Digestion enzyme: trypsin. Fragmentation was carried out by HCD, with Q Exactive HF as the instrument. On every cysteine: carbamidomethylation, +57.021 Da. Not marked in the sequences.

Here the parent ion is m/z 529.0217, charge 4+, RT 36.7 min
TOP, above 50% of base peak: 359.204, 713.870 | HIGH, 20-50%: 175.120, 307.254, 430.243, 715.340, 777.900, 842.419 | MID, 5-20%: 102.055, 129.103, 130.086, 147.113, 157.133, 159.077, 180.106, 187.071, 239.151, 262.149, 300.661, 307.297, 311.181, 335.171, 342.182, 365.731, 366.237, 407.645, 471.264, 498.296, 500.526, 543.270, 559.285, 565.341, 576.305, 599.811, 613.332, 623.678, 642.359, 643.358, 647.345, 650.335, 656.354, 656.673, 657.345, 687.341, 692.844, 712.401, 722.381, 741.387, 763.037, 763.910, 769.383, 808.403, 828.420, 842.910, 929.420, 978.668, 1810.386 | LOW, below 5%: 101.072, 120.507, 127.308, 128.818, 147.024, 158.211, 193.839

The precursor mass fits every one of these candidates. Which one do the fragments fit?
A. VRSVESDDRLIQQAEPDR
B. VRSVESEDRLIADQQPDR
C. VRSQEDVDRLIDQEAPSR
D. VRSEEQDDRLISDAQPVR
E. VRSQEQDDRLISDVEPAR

Select C (VRSQEDVDRLIDQEAPSR). For the b and y ions, the match counts are 5 for A, 2 for B, 18 for C, 1 for D and 3 for E.

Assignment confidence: near certain
Peak labels: 101.07: Q immonium; 102.06: E immonium; 175.12: y1; 180.11: y3²⁺; 239.15: b2-NH3; 262.15: y2; 300.66: b5²⁺; 335.17: y6-H2O²⁺; 342.18: y3-NH3; 359.20: y3; 430.24: y4; 471.26: b4; 543.27: b9²⁺; 559.29: y5; 599.81: b10²⁺; 647.35: b11-H2O²⁺; 650.34: y11²⁺; 656.35: b11²⁺; 687.34: y6; 713.87: b12²⁺; 715.34: b6; 769.38: b13-NH3²⁺; 777.90: b13²⁺; 842.42: b14²⁺; 929.42: b8